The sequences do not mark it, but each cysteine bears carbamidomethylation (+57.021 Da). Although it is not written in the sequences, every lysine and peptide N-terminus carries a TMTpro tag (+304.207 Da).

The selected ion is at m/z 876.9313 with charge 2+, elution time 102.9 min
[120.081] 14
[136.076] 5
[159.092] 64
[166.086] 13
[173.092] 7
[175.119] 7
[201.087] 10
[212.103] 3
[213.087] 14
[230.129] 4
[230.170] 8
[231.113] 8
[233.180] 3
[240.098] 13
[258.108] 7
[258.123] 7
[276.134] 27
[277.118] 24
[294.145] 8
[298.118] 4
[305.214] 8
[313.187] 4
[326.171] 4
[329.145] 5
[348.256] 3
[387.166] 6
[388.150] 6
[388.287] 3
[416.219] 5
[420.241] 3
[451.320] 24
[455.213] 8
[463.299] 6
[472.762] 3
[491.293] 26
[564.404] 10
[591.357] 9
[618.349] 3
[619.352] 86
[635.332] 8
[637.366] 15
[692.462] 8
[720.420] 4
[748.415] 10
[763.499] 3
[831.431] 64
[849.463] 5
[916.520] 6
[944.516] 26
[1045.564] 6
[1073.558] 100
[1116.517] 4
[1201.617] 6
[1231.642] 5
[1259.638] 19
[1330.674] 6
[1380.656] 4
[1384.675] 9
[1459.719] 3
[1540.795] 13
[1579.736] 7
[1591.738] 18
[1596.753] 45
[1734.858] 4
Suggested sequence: WQPDIEWAEQF (99%)
PTMs: only the fixed ones
Chemical formula: C77[13C]7H114N16[15N]2O23
Calculated mass: 1751.8480 Da
Share of listed intensity explained: 70%
Observed mass: 1751.848 Da
Residues the ladder does not order: P3-D4
Ion assignments: 120.081 -> immonium F, 159.092 -> immonium W, 166.086 -> y1, 173.092 -> int. AE-CO, 201.087 -> int. AE, 213.087 -> int. PD, 230.129 -> int. WA-CO, 240.098 -> int. EQ-H2O, 258.108 -> int. EQ, 258.123 -> int. WA, 276.134 -> y2-H2O, 277.118 -> y2-NH3, 294.145 -> y2, 305.214 -> whole tag, 326.171 -> int. PDI, 329.145 -> int. AEQ, 387.166 -> int. EWA, 455.213 -> int. PDIE, 463.299 -> a1, 491.293 -> b1, 591.357 -> a2, 619.352 -> b2, 831.431 -> b4, 916.520 -> a5, 944.516 -> b5, 1045.564 -> a6, 1073.558 -> b6, 1231.642 -> a7, 1259.638 -> b7, 1330.674 -> b8, 1459.719 -> b9

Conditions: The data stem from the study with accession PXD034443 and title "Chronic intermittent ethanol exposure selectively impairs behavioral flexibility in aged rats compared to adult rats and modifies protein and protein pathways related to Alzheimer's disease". The analysed material came from Rattus norvegicus. Recorded for this sample: material: hippocampus; time: young adult (8 weeks old at start); tmt mix: ethanol gavage and water gavage rats; fraction: 19. Digestion enzyme: trypsin. These spectra were measured on Q Exactive HF.